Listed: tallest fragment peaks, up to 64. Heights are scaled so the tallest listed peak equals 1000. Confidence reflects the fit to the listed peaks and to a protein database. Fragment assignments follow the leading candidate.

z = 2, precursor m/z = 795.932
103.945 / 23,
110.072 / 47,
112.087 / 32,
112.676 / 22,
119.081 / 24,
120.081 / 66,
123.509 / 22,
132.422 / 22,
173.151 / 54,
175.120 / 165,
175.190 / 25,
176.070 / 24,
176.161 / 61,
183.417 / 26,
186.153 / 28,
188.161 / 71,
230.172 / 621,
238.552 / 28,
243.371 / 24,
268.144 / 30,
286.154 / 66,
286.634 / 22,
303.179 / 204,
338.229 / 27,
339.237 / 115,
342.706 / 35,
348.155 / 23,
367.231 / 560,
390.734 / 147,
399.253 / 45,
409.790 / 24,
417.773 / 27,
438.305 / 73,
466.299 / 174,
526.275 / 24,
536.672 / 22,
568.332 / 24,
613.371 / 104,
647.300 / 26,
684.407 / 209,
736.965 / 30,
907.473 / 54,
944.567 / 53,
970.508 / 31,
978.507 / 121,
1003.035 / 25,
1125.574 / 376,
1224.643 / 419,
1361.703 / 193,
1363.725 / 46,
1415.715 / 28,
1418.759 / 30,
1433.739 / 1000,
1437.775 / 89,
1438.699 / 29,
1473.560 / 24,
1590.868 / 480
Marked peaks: y1 at 175.120 | y2 at 303.179 | y7 at 907.473 | y8 at 978.507 | y9 at 1125.574 | y10 at 1224.643 | b1 at 367.231 | b2 at 466.299 | b3 at 613.371 | b4 at 684.407 | b5^2+ at 399.253 | b6 at 944.567 | y2-17 at 286.154 | a1 at 339.237 | a2 at 438.305 | precursor at 1590.868 | immonium H at 110.072 | immonium R-17 at 112.087 | immonium F at 120.081 | tag ion at 230.172
Top candidate: [+229.1629]-HVFAIFNTEQR, probability 0.50; else [+229.1629]-HVFALFNTEQR, probability 0.50
These differ only by I and L, which have the same mass.
Neutral mass: 1589.849 Da

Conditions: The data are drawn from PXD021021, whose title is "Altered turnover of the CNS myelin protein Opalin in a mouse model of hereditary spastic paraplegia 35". The sample analysed here came from Mus musculus. Experimental condition: material: brain myelin; mixed conditions: wild type and FA2H knockout at 6, 13 and 17 months. The peptides result from digestion with trypsin. Instrument: LTQ Orbitrap Velos. The peak lists were processed by MaxQuant, which moves fragments of known charge to their 1+ m/z.